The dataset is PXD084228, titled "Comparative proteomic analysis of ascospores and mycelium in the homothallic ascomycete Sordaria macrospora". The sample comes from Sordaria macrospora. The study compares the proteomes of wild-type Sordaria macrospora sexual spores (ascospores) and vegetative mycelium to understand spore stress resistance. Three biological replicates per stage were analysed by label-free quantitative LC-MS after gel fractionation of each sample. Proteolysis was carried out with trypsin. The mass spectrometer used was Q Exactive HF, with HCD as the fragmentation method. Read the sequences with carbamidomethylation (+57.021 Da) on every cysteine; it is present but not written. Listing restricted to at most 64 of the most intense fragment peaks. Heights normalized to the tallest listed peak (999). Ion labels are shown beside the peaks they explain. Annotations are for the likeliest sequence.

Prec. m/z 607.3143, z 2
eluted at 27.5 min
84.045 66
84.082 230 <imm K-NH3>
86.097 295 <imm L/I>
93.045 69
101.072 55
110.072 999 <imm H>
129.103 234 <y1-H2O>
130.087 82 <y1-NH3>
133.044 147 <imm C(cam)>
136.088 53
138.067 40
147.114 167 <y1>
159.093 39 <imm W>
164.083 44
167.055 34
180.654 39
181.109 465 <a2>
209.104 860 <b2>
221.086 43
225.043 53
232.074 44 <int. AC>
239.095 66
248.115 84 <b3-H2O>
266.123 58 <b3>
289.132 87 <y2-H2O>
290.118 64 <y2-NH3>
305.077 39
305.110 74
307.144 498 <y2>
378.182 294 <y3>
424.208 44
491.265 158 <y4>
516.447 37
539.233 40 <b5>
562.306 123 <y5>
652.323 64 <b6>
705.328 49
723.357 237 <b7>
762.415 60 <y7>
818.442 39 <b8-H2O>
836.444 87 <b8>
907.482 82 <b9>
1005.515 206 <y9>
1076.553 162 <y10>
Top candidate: HAGWSLALACK (almost certain)
PTMs: only the fixed ones
Molecular formula: C54H84N16O14S
Mass error: +5.5 ppm
Explained intensity: 88%
Protein: Imidazoleglycerol-phosphate dehydratase (SMACR_03994, A0A8S8ZKN6)
Protein's organism: Sordaria macrospora
Residues whose order the peaks leave open: none